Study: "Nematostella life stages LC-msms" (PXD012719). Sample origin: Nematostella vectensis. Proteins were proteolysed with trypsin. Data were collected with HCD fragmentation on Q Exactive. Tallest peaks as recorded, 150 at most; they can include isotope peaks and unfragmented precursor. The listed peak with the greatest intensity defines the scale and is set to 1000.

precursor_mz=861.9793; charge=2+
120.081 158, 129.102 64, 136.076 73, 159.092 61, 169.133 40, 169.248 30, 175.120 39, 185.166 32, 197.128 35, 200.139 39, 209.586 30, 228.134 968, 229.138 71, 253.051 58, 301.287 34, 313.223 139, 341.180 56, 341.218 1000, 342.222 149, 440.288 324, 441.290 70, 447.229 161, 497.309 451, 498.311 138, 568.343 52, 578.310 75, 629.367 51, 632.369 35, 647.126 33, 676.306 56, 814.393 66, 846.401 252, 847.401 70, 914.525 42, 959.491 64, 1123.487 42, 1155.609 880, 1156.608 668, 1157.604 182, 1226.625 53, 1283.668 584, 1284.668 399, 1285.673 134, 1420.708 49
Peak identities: 341.218 b3, 228.134 b2, 1155.609 y12, 1156.608 y12 isotope, 1283.668 y14, 497.309 b5, 1284.668 y14 isotope, 440.288 b4, 846.401 y9, 1157.604 y12 2nd isotope, 447.229 y5, 342.222 b3 isotope, 313.223 a3, 498.311 b5 isotope, 1285.673 y14 2nd isotope, 578.310 y12++, 229.138 b2 isotope, 847.401 y9 isotope, 441.290 b4 isotope, 959.491 y10, 676.306 y7, 568.343 b6, 169.133 int(PV-CO), 200.139 a2, 175.120 y1, 197.128 int(PV)
Rank 1: [Carbamyl]-ALLVGAPVIGLNDSGGAR (confidence 90%)
Modified residues: carbamylation on the N-terminus | Molecular formula: C74H127N23O24 | Precursor error: +0.9 ppm | Share of listed intensity explained: 88% | Backbone bonds with an ion: 10 of 17 | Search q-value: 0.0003 | Source protein: Propionyl-CoA carboxylase beta chain, mitochondrial (NEMVEDRAFT_v1g188859, A7SED5) | Protein positions: 156-173 | Organism: Nematostella vectensis | Neutral mass: 1721.944 Da